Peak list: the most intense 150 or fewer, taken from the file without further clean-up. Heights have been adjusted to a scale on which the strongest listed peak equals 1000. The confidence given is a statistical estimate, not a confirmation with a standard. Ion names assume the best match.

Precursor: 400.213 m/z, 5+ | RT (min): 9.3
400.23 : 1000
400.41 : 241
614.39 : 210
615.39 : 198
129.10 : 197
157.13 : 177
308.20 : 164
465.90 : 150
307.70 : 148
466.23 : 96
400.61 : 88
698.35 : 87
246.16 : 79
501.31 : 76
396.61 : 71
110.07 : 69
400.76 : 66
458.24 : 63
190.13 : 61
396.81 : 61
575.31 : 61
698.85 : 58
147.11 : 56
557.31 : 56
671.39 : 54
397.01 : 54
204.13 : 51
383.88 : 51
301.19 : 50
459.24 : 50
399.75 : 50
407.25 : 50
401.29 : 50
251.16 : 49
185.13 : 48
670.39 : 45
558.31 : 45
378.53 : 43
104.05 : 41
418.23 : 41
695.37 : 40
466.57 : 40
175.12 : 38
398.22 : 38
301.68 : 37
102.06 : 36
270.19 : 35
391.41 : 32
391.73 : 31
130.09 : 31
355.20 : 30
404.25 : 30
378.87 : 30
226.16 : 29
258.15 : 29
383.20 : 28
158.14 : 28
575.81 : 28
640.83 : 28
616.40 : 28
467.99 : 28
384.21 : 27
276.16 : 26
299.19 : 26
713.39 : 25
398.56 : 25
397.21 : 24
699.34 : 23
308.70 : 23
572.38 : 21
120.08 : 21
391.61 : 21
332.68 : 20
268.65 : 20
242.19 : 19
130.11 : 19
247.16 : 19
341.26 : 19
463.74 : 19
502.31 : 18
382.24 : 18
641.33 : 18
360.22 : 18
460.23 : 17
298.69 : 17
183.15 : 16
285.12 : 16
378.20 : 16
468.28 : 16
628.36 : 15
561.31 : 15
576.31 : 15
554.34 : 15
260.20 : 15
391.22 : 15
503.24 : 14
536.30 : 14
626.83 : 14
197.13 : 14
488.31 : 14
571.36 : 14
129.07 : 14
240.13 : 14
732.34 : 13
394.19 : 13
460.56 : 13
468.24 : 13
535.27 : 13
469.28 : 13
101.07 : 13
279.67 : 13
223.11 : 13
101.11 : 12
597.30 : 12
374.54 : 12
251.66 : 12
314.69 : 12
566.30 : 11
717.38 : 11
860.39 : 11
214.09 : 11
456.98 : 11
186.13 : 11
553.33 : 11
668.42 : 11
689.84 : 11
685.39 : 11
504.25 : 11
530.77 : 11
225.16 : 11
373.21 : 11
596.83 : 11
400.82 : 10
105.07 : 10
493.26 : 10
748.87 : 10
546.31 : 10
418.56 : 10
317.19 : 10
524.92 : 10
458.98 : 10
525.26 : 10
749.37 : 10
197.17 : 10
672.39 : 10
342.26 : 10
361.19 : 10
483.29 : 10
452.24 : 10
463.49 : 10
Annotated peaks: y_1 at 147.11, y_2 at 276.16, y_3 at 404.25, y_4 at 501.31, y_4(2+) at 251.16, y_5(2+) at 301.68, y_6 at 717.38, b_2 at 270.19, b_3 at 407.25, b_3(2+) at 204.13, b_4 at 536.30, b_4(2+) at 268.65, b_5(2+) at 332.68, b_9(2+) at 575.31, b_9(3+) at 383.88, b_10(2+) at 640.83, b_11(2+) at 698.35, b_11(3+) at 465.90, b_12(2+) at 748.87, y_1-H2O at 129.10, y_1-NH3 at 130.09, y_2-H2O at 258.15, y_4-H2O at 483.29, b_9-H2O(2+) at 566.30, b_11-NH3(2+) at 689.84, prec-H2O(5+) at 396.61, prec-NH3(5+) at 396.81, int(PKE) at 355.20, imm(Q) at 101.07, imm(K) at 101.11, imm(E) at 102.06, imm(M) at 104.05, imm(H) at 110.07, y_1-H2O 13C at 130.11, y_4(2+) 13C at 251.66, b_9(3+) 13C at 384.21, prec-NH3(5+) 13C at 397.01, prec-NH3(5+) 13C2 at 397.21, b_11(3+) 13C at 466.23, b_11(3+) 13C2 at 466.57, y_4 13C at 502.31, b_9(2+) 13C at 575.81, b_9(2+) 13C2 at 576.31, b_10(2+) 13C at 641.33, b_11(2+) 13C at 698.85, b_12(2+) 13C at 749.37
Peptide: RLHEQLRESMDTPKEK
Confidence: 99%
Modifications: none; Molecular formula: C83H141N27O28S; Matched intensity: 30%; Cleavages seen: 11 of 15; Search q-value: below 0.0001; Species: Nitratidesulfovibrio vulgaris; Measured neutral mass: 1996.029 Da; Order taken from the database: R1-L2, L6-S9
Probably co-isolated: KLVPDAR (2+, m/z 399.75): y_1 at 175.12, y_2 at 246.16, b_3 at 341.26, y_4 at 458.24, y_5 at 557.31, y_6 at 670.39

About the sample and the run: The study covers Nitratidesulfovibrio vulgaris str. Hildenborough and Methanococcus maripaludis S2. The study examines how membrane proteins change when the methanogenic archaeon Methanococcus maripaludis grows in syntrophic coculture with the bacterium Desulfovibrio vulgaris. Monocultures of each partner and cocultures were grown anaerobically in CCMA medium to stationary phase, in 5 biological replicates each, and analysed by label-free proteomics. The sample: material: whole cells; medium: CCMA medium, anaerobic, 37 °C; time: stationary phase. Digestion of the proteins employed trypsin. Recorded with HCD fragmentation (instrument: Orbitrap Exploris 480).